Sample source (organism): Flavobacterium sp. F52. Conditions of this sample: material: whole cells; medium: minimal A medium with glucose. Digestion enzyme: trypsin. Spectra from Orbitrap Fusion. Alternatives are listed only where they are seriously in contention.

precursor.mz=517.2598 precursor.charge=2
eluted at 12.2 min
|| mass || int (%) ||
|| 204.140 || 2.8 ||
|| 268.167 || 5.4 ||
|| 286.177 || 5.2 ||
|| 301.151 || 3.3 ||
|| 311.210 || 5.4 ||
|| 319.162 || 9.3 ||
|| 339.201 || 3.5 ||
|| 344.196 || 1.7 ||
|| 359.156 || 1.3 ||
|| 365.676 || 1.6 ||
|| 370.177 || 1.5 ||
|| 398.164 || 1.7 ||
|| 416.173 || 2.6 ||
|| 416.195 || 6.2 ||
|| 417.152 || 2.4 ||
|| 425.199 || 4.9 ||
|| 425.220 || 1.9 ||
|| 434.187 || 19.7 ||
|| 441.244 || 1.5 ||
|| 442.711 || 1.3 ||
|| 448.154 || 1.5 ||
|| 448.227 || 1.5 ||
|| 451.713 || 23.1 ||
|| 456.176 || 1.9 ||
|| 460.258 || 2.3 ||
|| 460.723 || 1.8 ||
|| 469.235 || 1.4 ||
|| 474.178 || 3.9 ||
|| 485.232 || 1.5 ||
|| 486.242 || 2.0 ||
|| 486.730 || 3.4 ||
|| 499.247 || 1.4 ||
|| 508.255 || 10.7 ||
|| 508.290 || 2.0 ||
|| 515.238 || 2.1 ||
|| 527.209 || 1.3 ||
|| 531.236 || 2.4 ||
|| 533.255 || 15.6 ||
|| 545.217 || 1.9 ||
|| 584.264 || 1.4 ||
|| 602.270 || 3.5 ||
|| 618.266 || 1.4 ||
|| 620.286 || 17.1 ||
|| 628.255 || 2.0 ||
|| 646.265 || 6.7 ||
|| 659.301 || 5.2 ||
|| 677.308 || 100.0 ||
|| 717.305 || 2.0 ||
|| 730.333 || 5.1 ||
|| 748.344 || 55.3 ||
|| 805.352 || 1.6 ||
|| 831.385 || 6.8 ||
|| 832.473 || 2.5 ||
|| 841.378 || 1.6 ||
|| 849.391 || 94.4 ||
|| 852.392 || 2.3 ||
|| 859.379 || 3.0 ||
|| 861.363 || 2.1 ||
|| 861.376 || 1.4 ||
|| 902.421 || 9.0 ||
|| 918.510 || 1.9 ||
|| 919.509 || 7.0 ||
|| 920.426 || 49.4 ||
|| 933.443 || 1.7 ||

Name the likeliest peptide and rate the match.
IATAGSVDDGK
Assignment confidence: 99%

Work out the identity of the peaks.
319.162 [y(3)], 434.187 [y(4)], 533.255 [y(5)], 620.286 [y(6)], 677.308 [y(7)], 748.344 [y(8)], 849.391 [y(9)], 425.199 [y(9)++], 920.426 [y(10)], 286.177 [b(3)], 301.151 [y(3)-H2O], 416.173 [y(4)-H2O], 602.270 [y(6)-H2O], 659.301 [y(7)-H2O], 730.333 [y(8)-H2O], 831.385 [y(9)-H2O], 416.195 [y(9)-H2O++], 902.421 [y(10)-H2O], 451.713 [y(10)-H2O++], 268.167 [b(3)-H2O], 339.201 [b(4)-H2O], 508.255 [parent-H2O++], 359.156 [internal GSVD]

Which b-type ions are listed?
b3.

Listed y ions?
y3, y4, y5, y6, y7, y8, y9 and y10.

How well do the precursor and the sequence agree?
Computed m/z 517.2617, giving -3.6 ppm error.